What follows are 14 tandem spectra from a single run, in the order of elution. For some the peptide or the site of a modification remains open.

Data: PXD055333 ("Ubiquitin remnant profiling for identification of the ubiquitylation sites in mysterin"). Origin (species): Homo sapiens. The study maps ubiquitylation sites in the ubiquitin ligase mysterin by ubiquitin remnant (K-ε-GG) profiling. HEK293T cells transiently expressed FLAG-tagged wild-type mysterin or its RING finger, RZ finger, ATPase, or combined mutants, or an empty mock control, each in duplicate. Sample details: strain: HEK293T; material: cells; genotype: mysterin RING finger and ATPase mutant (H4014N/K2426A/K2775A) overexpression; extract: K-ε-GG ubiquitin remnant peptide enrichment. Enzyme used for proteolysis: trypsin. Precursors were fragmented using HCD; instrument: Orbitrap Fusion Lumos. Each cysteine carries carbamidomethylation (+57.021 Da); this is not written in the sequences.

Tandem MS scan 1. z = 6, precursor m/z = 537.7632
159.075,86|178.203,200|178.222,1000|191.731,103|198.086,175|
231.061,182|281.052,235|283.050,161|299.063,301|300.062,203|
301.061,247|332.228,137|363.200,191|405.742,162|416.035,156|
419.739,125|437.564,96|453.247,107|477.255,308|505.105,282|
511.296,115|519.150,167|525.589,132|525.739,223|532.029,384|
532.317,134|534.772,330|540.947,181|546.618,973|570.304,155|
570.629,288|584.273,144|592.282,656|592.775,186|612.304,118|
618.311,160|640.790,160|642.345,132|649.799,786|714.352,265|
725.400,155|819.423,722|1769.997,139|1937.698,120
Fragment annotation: internal-SA at 159.075, internal-DD at 231.061, y3 at 332.228, b6++ at 363.200, b7++ at 419.739, b8++ at 477.255, b4 at 511.296, b9++ at 534.772, y14+++ at 546.618, y15+++ at 570.304, y11-H2O++ at 584.273, b10++ at 592.282, y17+++ at 618.311, b11-H2O++ at 640.790, b11++ at 649.799, y12++ at 714.352, b6 at 725.400, y14++ at 819.423
Hits:
  RKPEDVLDDDDAGSAPLK[+114.0429]SSGQHQNDKGK: good, 85%
Error: +0.3 ppm
Bonds covered: 12 of 28

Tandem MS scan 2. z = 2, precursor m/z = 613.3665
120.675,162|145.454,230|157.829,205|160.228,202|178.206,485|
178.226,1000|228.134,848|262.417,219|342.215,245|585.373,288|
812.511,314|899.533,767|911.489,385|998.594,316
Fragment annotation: b3 at 228.134, internal-VK[+114.0429] at 342.215, y4 at 585.373, y6 at 812.511, y7 at 899.533, y8 at 998.594
Hits:
  GGIVSQVK[+114.0429]VPK: fair, 75%
  GGIVSQVKVPK[+114.0429]: speculative, 15%
These differ only in where the modification sits.

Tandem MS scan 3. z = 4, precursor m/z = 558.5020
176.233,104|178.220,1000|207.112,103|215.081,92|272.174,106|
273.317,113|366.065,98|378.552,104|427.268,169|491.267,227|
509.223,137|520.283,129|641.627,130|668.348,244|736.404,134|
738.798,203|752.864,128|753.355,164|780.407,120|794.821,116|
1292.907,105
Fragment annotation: b3 at 427.268, y4 at 509.223, y12++ at 738.798, b12++ at 752.864
Hits:
  AK[+114.0429]LAEQAERYDDM[+15.9949]AACMK: tentative, 55%
  AK[+114.0429]LAEQAERYDDMAACM[+15.9949]K: speculative, 5%
These differ only in where the modification sits.

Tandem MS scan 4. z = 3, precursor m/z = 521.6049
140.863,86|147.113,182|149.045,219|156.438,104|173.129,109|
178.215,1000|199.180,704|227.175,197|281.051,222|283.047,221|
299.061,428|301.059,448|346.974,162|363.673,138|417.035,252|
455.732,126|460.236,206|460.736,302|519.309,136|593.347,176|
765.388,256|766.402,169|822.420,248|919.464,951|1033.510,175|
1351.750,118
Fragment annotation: y1 at 147.113, a2 at 199.180, b2 at 227.175, y8++ at 460.236, y4 at 593.347, y6 at 765.388, y7 at 822.420, y8 at 919.464, y9 at 1033.510
Hits:
  ILATMNPGGDFGK[+114.0429]K: firm, 98%
Error: +0.4 ppm
Bonds covered: 7 of 13
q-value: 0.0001

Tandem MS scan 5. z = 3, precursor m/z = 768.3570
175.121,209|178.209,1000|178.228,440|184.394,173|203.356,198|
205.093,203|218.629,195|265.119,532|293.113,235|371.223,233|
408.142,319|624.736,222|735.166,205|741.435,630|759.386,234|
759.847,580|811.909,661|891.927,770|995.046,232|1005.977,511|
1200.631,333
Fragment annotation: y1 at 175.121, a2 at 265.119, b2 at 293.113, y5++ at 371.223, b3 at 408.142, y5 at 741.435, y13++ at 811.909, y14++ at 891.927, y16++ at 1005.977, y9 at 1200.631
Hits:
  YEDICPSTHNMDVPNIK[+114.0429]R: good, 90%
Error: +0.9 ppm
Bonds covered: 7 of 17
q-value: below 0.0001

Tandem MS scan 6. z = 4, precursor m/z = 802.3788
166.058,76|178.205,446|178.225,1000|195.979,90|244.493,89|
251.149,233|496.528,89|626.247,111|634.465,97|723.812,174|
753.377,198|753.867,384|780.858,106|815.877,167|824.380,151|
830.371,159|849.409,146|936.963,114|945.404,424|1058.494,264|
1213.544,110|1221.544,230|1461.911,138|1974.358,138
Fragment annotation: b2 at 251.149, b13++ at 723.812, b15++ at 815.877, y7 at 830.371, y8 at 945.404, y9 at 1058.494, y10 at 1221.544
Hits:
  IHEGCEEPATHNALAK[+114.0429]IYIDSNNNPER: good, 90%
Error: +0.4 ppm
Bonds covered: 7 of 26
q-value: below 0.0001

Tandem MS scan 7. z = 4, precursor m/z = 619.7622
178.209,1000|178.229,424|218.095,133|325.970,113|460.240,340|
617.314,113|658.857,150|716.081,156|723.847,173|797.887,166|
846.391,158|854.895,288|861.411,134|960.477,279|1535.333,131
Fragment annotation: a2 at 218.095, y4 at 460.240, y11++ at 723.847, y13-NH3++ at 846.391, y13++ at 854.895, y8 at 960.477
Hits:
  NMDDYEDFDEK[+114.0429]HSIYPSEK: tentative, 60%

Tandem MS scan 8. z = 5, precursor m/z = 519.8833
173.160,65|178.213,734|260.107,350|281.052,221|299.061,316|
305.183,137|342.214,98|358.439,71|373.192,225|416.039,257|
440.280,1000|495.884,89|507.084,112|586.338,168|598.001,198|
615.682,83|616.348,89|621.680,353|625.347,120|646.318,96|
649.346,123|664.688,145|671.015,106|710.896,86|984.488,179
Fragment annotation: b2 at 342.214, y8++ at 440.280, prec-CH4SO^5 at 507.084, b4 at 586.338, y16+++ at 598.001, y17+++ at 621.680, y13++ at 710.896
Hits:
  VK[+114.0429]MIM[+15.9949]ATNRPDTLDPALLRPGR: fair, 80%
  VK[+114.0429]M[+15.9949]IMATNRPDTLDPALLRPGR: speculative, 5%
These differ only in where the modification sits.

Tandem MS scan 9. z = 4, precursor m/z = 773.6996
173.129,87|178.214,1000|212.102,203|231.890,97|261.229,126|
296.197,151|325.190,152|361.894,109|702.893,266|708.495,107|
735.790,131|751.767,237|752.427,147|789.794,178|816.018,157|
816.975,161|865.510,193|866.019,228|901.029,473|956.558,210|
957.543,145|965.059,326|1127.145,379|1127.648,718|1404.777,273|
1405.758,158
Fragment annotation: a2 at 173.129, internal-PN at 212.102, b3-H2O at 296.197, internal-LPN at 325.190, y11++ at 702.893, y19+++ at 751.767, y14++ at 865.510, y14++ 13C at 866.019, y15++ at 901.029, y16++ at 965.059, y19++ at 1127.145, y19++ 13C at 1127.648, y11 at 1404.777
Hits:
  VTIAQGGVLPNIQAVLLPKKTESHHK[+114.0429]AK: speculative, 20%
  VTIAQGGVLPNIQAVLLPKK[+114.0429]TESHHKAK: speculative, 15%
  VTIAQGGVLPNIQAVLLPKKTESHHKAK[+114.0429]: speculative, 10%
  VTIAQGGVLPNIQAVLLPK[+114.0429]KTESHHKAK: speculative, 10%
These differ only in where the modification sits.

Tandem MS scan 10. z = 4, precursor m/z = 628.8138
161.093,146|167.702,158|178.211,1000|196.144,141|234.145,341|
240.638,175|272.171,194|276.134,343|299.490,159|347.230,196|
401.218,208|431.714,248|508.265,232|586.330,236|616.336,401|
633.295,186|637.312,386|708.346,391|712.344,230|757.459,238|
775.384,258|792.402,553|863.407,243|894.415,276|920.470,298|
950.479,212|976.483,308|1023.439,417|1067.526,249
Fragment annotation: internal-TGK[+114.0429] at 401.218, y10++ at 633.295, y5 at 637.312, y6 at 708.346, y12++ at 712.344, b7 at 863.407, y8 at 894.415, b8 at 976.483, y9 at 1023.439
Hits:
  [-17.0265]-QLFHPEQLITGK[+114.0429]EDAANNYAR: good, 90%
Error: +4.7 ppm
Bonds covered: 8 of 20
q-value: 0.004

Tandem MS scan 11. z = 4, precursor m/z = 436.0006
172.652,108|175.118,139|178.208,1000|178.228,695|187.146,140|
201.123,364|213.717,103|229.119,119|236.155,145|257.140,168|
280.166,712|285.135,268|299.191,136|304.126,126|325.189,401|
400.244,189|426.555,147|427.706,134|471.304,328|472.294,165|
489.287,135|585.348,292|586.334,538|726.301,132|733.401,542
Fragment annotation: y1 at 175.118, a2 at 201.123, b2 at 229.119, y4++ at 236.155, internal-INP at 325.189, y7++ at 400.244, y4 at 471.304, y5 at 585.348
Hits:
  DLINK[+114.0429]MLTINPAKR: good, 90%
Error: +1.0 ppm
Bonds covered: 5 of 13
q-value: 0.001

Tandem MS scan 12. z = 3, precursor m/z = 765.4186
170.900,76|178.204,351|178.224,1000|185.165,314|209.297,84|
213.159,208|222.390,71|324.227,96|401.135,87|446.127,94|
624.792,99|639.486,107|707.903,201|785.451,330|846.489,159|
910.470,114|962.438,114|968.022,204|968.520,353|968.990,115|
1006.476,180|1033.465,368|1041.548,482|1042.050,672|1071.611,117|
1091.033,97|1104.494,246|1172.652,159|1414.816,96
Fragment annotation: a2 at 185.165, b2 at 213.159, y12++ at 707.903, y7 at 785.451, y16++ at 968.022, y16++ 13C at 968.520, y17++ at 1041.548, y17++ 13C at 1042.050, y10 at 1071.611, y11 at 1172.652, y12 at 1414.816
Hits:
  LVFDEYLK[+114.0429]TTGKPIEASIR: good, 90%
Error: +0.9 ppm
Bonds covered: 6 of 18
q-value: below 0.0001

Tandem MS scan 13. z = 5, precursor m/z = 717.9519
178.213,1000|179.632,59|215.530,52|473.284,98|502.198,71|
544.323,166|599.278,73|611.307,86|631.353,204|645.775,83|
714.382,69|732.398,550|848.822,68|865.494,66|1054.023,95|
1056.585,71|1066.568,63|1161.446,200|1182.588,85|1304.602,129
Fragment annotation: y4 at 473.284, internal-PSAMD at 502.198, y5 at 544.323, b11++ at 611.307, y6 at 631.353, y7-H2O at 714.382, y7 at 732.398, b18++ at 1054.023, b23++ at 1304.602
Hits:
  VHLAEK[+114.0429]GDGAELIWDKDDPSAMDFVTSAANLR: tentative, 55%
  VHLAEKGDGAELIWDK[+114.0429]DDPSAMDFVTSAANLR: speculative, 5%
These differ only in where the modification sits.

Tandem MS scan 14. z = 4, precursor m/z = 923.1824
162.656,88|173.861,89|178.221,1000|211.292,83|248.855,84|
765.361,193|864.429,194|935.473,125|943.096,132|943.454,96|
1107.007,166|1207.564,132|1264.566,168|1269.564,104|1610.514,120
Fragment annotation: y6 at 765.361, y7 at 864.429, y8 at 935.473, b18++ at 1107.007, b21++ at 1264.566
Hits:
  GLATFCLDK[+114.0429]DALRDEYDDLSDLNAVQM[+15.9949]ESVR: tentative, 60%